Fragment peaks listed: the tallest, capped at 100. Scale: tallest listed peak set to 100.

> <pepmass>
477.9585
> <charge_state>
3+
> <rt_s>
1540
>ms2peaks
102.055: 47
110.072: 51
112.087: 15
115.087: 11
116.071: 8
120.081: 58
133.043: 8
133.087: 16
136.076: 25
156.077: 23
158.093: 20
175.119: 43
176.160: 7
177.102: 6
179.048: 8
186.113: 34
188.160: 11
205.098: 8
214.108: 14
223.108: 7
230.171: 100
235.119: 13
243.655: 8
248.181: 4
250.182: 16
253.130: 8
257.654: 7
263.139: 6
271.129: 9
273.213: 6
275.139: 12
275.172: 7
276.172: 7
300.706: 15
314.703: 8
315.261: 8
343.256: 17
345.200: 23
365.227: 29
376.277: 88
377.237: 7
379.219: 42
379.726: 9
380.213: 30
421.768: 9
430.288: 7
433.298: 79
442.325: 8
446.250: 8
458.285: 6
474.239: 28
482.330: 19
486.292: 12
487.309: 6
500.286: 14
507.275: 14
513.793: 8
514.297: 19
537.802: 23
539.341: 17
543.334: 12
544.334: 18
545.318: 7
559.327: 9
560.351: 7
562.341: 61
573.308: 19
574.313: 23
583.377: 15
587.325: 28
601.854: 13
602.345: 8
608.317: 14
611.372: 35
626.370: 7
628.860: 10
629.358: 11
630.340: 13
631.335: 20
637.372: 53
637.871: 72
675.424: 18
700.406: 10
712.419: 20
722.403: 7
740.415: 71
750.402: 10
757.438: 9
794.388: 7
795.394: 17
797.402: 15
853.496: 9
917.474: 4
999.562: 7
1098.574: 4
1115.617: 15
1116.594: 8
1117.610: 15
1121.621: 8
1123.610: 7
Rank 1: (tmt)-LREEIEGK(tmt), 0.99
Molecular formula: C57[13C]8H112N14[15N]2O19 | Theoretical neutral mass: 1430.8499 Da | Intensity explained: 36% | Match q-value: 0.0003 | Protein match: Periostin (POSTN, Q15063) | Residues: 122-129 | Protein's organism: Homo sapiens
Annotation: 102.055 E immonium, 112.087 R-NH3 immonium, 230.171 cleaved tag, 250.182 b2++, 314.703 b3++, 315.261 a1, 343.256 b1, 376.277 y1, 379.219 b4++, 433.298 y2, 482.330 b2-NH3, 500.286 b6++, 544.334 y3-H2O, 545.318 y7++, 562.341 y3, 611.372 b3-NH3, 675.424 y4, 740.415 b4-NH3, 757.438 b4, 853.496 b5-NH3, 999.562 b6

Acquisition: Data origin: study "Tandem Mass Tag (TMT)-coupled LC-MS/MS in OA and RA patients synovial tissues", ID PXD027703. The sample analysed here came from Homo sapiens. Sample details: run type: fraction series; material: synovial tissue; mixed groups: rheumatoid arthritis pools and osteoarthritis pools; extract: high pH reversed-phase peptide fraction. Digest: trypsin. Spectra from Q Exactive, fragmentation method HCD.